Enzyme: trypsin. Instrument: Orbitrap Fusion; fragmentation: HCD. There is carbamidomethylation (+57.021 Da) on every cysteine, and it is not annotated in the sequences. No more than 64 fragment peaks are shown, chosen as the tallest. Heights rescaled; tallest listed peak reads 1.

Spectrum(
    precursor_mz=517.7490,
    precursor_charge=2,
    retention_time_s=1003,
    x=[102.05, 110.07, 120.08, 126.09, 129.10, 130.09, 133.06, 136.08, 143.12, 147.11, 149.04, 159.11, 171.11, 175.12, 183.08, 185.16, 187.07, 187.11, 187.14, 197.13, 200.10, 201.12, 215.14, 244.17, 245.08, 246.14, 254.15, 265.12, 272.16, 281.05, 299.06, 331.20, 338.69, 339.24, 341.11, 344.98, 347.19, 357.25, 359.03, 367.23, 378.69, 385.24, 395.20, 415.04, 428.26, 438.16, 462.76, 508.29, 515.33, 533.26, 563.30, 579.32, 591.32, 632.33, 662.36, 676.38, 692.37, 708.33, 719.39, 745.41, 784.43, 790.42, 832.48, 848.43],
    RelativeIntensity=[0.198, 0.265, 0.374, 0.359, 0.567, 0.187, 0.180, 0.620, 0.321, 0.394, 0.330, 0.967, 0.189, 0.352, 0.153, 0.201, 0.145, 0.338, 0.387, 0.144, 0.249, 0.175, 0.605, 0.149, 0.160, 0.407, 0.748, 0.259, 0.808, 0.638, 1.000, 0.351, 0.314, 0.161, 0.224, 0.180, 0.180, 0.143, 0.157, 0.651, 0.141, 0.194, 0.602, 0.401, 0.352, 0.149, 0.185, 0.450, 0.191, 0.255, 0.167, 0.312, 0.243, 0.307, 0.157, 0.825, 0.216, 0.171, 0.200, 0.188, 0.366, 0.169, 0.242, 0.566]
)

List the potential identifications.
  EDNPALGYR (0.99)

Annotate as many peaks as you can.
m/z 676.38: y6
m/z 136.08: imm Y
m/z 395.20: y3
m/z 508.29: y4
m/z 175.12: y1
m/z 338.69: y6^2+
m/z 579.32: y5
m/z 341.11: b3-18
m/z 102.05: a1
m/z 790.42: y7
m/z 245.08: b2
m/z 438.16: b4-18

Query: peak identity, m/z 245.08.
Ion b2 is the peak at m/z 245.08: the first 2 residues (ED), charge 1+.

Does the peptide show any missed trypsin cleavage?
The peptide contains none.